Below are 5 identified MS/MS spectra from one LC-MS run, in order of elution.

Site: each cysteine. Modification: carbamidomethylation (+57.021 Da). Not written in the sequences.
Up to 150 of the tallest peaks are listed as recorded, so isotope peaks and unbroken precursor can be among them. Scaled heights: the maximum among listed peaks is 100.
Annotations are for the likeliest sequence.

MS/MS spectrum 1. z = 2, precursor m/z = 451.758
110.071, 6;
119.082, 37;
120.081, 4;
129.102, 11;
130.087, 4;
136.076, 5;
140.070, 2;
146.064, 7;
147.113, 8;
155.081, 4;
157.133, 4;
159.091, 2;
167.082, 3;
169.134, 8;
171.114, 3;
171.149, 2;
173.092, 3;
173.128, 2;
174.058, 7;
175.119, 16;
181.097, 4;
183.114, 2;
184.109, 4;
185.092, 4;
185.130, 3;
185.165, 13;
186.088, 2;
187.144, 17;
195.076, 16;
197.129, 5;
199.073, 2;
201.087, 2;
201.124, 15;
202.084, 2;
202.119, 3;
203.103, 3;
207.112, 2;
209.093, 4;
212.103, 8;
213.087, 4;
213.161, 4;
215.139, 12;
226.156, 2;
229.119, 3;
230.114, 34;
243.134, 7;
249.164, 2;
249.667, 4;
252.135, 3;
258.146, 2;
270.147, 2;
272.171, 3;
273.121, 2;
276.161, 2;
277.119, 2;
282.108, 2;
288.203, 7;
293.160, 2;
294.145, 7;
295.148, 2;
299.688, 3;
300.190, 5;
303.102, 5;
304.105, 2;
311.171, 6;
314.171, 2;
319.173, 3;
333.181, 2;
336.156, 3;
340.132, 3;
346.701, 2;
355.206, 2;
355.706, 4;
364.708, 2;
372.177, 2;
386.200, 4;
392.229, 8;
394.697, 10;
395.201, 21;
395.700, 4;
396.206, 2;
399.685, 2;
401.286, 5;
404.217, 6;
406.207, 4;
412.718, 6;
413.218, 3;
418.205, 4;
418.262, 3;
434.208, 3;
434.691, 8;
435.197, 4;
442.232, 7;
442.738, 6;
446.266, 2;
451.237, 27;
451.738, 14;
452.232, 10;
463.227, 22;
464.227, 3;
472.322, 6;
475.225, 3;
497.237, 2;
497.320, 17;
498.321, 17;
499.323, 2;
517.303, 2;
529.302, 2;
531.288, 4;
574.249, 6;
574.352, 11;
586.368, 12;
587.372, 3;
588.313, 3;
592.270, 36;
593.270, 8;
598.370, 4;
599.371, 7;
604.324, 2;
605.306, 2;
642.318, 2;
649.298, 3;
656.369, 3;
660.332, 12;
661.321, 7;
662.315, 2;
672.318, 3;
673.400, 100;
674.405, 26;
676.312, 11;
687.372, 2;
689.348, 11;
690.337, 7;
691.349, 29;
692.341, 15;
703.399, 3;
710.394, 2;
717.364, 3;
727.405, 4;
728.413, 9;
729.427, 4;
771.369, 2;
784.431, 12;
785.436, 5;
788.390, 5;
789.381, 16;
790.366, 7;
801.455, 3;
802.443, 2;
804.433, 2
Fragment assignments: 175.119 = y1 +R, 333.181 = y3 +TG, 404.217 = y4 +A, 517.303 = y5 +L, 673.400 = y7 +VG, 801.455 = y8 +Q, 230.114 = b2 +TQ, 386.200 = b4 +VG, 656.369 = y7-NH3, 784.431 = y8-NH3, 392.229 = y8-H2O++, 212.103 = b2-H2O, 213.087 = b2-NH3, 311.171 = b3-H2O, 710.394 = b8-H2O, 202.119 = a2, 674.405 = y7 isotope, 785.436 = y8-NH3 isotope
Proposed sequence: TQVGLATGR (confidence 95%)
Elemental formula: C37H67N13O13
Monoisotopic mass: 901.4981 Da
Explained intensity: 23%
Species: Mus musculus
Measured neutral mass: 901.501 Da

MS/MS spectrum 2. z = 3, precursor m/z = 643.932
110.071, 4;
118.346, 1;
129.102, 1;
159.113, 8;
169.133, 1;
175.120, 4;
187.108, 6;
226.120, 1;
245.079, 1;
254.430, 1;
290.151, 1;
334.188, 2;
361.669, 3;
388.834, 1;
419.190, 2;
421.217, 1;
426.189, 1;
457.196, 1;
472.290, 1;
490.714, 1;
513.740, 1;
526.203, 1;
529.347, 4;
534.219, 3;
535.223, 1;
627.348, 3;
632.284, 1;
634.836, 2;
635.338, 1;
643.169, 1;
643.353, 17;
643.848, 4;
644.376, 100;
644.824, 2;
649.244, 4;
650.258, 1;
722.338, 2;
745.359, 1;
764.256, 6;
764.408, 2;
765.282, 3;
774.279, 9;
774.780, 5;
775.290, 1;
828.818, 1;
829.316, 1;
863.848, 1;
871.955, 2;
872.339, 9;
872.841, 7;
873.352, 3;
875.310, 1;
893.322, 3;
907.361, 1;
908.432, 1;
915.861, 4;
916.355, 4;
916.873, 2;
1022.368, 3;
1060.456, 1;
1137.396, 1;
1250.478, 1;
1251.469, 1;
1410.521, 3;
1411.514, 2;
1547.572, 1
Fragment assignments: 175.120 = y1 +R, 290.151 = y2 +D, 419.190 = y3 +E, 534.219 = y4 +D, 649.244 = y5 +D, 764.256 = y6 +D, 893.322 = y7 +E, 1022.368 = y8 +E, 1137.396 = y9 +D, 1250.478 = y10 +L, 1410.521 = y11 +C, 1547.572 = y12 +H, 774.279 = y12++, 872.339 = y14++ +PV, 915.861 = y15++ +S, 187.108 = b2 +VS, 908.432 = b8, 875.310 = y7-H2O, 765.282 = y12-H2O++, 863.848 = y14-NH3++, 907.361 = y15-NH3++, 632.284 = b11-H2O++, 159.113 = a2, 245.079 = int(DE), 334.188 = int(PVH), 110.071 = imm. H, 535.223 = y4 isotope, 774.780 = y12++ isotope, 872.841 = y14++ isotope, 916.355 = y15++ isotope, 1411.514 = y11 isotope
Proposed sequence: VSPVHCLDEEDDDEDR (confidence 99%)
Elemental formula: C76H116N22O35S
Monoisotopic mass: 1928.7694 Da
Explained intensity: 37%
Species: Mus musculus
Measured neutral mass: 1928.774 Da

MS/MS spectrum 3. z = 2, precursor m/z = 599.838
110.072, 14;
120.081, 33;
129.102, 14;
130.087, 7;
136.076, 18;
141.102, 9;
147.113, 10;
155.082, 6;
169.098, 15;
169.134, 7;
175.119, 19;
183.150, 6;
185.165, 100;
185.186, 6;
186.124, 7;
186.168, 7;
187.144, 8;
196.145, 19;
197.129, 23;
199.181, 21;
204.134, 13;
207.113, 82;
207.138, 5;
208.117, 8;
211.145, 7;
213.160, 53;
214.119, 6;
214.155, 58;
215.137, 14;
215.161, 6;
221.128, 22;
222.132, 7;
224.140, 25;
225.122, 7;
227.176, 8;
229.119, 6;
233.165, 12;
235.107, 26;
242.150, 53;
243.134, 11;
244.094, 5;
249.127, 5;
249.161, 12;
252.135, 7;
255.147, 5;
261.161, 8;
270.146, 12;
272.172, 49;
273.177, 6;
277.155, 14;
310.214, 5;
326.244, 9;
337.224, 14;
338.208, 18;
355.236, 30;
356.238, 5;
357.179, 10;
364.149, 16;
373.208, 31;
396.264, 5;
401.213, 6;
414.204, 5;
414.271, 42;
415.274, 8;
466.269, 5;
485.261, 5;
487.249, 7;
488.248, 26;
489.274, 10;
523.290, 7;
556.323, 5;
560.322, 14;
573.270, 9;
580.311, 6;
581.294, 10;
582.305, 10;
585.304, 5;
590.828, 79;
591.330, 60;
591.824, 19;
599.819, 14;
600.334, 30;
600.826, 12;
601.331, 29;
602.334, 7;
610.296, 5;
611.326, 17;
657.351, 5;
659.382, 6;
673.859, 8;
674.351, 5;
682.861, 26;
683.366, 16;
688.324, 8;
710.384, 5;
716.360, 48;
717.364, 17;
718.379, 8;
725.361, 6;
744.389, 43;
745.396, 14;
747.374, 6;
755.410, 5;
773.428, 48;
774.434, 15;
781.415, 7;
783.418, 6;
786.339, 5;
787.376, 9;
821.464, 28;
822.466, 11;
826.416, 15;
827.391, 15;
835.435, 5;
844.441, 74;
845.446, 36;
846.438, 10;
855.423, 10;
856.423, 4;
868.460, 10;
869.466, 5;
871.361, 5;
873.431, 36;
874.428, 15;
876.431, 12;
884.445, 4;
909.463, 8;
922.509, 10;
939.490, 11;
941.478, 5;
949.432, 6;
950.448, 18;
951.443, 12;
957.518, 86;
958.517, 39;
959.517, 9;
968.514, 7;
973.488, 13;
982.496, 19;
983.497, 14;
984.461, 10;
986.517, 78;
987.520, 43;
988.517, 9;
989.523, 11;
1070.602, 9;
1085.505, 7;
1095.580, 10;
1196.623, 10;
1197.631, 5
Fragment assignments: 147.113 = y1 +K, 204.134 = y2 +G, 414.271 = y4 +PL, 657.351 = y6 +QD, 744.389 = y7 +S, 873.431 = y8 +E, 986.517 = y9 +L, 213.160 = b2 +VI, 326.244 = b3 +L, 129.102 = y1-H2O, 130.087 = y1-NH3, 186.124 = y2-H2O, 396.264 = y4-H2O, 855.423 = y8-H2O, 968.514 = y9-H2O, 185.165 = a2, 590.828 = prec-H2O++, 186.168 = a2 isotope, 415.274 = y4 isotope, 591.330 = prec-H2O++ isotope, 745.396 = y7 isotope, 856.423 = y8-H2O isotope, 874.428 = y8 isotope, 987.520 = y9 isotope, 988.517 = y9 2nd isotope, 989.523 = y9 3rd isotope
Proposed sequence: VILESQDPLGK (confidence 99%)
Elemental formula: C53H91N13O18
Monoisotopic mass: 1197.6605 Da
Explained intensity: 27%
Species: Mus musculus
Measured neutral mass: 1197.661 Da
Probably mixed in: QLLQDISEPR, 2+, precursor 599.83. Ions: 175.119 = y1, 242.150 = b2, 272.172 = y2, 355.236 = b3, 401.213 = y3, 488.248 = y4, 601.331 = y5, 716.360 = y6

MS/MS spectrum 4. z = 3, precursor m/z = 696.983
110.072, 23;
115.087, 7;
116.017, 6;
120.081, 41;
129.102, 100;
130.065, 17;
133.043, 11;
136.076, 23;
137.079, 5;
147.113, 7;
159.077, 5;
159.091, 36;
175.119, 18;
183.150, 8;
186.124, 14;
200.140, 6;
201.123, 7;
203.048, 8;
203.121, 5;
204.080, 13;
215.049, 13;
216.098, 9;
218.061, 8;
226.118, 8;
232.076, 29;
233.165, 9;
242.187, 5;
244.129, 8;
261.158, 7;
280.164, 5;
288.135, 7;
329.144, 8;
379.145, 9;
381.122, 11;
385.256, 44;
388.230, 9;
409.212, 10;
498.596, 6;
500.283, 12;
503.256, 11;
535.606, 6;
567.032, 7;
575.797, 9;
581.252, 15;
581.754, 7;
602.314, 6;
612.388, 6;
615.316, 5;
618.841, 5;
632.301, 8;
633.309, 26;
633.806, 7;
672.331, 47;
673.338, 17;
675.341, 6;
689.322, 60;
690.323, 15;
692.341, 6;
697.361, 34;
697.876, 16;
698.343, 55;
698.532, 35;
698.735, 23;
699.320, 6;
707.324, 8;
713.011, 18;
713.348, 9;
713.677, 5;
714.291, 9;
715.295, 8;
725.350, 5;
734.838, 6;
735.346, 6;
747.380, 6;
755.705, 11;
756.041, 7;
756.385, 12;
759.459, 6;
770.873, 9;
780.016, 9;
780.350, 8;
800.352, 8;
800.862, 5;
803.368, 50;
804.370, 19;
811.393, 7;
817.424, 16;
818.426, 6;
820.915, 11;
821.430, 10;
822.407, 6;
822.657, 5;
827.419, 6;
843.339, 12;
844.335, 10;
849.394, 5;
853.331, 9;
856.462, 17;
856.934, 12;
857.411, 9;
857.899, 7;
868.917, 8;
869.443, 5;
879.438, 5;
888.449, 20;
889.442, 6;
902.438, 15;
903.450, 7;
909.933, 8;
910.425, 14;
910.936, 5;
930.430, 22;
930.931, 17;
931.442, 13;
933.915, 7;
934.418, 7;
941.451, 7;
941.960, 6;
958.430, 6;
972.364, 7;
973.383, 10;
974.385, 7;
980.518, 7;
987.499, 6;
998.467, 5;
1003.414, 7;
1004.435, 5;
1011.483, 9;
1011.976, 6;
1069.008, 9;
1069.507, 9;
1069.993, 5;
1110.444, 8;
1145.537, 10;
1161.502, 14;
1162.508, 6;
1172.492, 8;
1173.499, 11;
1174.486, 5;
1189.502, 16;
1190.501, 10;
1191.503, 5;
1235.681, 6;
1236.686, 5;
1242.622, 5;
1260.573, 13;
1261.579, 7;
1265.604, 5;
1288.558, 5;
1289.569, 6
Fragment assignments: 175.119 = y1 +R, 714.291 = y5, 843.339 = y6 +E, 972.364 = y7 +E, 1172.492 = y9 +SL, 159.077 = b2 +TG, 216.098 = b3 +G, 707.324 = b7, 689.322 = b7-H2O, 120.081 = imm. F, 133.043 = imm. C(cam), 136.076 = imm. Y, 137.079 = imm. Y isotope, 690.323 = b7-H2O isotope, 715.295 = y5 isotope, 844.335 = y6 isotope, 1173.499 = y9 isotope
Proposed sequence: TGGLFACPLSLEETDCYR (confidence 90%)
Elemental formula: C89H137N23O31S2
Monoisotopic mass: 2087.9292 Da
Explained intensity: 14%
Species: Mus musculus
Measured neutral mass: 2087.927 Da

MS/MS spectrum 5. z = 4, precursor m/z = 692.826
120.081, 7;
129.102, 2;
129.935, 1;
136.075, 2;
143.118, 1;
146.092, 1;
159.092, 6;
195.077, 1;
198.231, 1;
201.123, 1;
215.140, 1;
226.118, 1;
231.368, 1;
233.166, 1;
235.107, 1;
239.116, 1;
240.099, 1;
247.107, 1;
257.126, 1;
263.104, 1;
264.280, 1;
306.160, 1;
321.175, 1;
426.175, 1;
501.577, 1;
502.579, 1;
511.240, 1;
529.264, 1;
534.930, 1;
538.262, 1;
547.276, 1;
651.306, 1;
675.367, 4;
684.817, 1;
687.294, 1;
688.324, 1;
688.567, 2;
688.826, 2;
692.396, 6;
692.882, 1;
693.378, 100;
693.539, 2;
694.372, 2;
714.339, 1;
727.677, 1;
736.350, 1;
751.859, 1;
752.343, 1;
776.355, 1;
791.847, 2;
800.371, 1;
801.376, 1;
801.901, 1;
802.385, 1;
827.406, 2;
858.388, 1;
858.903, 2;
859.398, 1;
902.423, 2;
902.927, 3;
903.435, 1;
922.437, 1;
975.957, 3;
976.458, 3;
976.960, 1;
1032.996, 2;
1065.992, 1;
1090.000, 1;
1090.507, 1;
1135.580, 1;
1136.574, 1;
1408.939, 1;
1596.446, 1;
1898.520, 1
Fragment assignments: 321.175 = y3 +SSK, 736.350 = y7, 922.437 = y8 +W, 751.859 = y13++, 501.577 = y13+++, 801.376 = y14++ +V, 858.903 = y15++ +D, 902.423 = y16++ +S, 975.957 = y17++ +F, 1090.000 = y19++ +DL, 257.126 = b2 +QQ, 129.102 = y1-H2O, 239.116 = b2-H2O, 240.099 = b2-NH3, 426.175 = b3-NH3, 687.294 = b5-H2O, 800.371 = b6-H2O, 858.388 = b14-H2O++, 1065.992 = b17-NH3++, 688.324 = prec-H2O++++, 688.567 = prec-NH3++++, 235.107 = int(FS), 263.104 = int(FD), 120.081 = imm. F, 159.092 = imm. W, 859.398 = y15++ isotope, 902.927 = y16++ isotope, 903.435 = y16++ 2nd isotope, 976.458 = y17++ isotope, 976.960 = y17++ 2nd isotope, 1090.507 = y19++ isotope
Proposed sequence: QQWFDLFSDVHAVCLWDDKGSSK (confidence 90%)
Elemental formula: C125H178N32O38S
Monoisotopic mass: 2767.2701 Da
Explained intensity: 26%
Species: Mus musculus
Measured neutral mass: 2767.275 Da

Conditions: Organism(s): Mus musculus. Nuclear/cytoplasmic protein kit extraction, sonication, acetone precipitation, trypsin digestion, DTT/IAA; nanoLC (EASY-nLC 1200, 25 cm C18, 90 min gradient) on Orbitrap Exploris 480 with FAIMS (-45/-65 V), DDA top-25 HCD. Sample conditions: material: primary myoblasts; genotype: floxed control (Tnf flox); time: 2 days differentiation; extract: cytoplasmic protein fraction. Enzyme: trypsin. Instrument: Orbitrap Exploris 480 (fragmentation by HCD).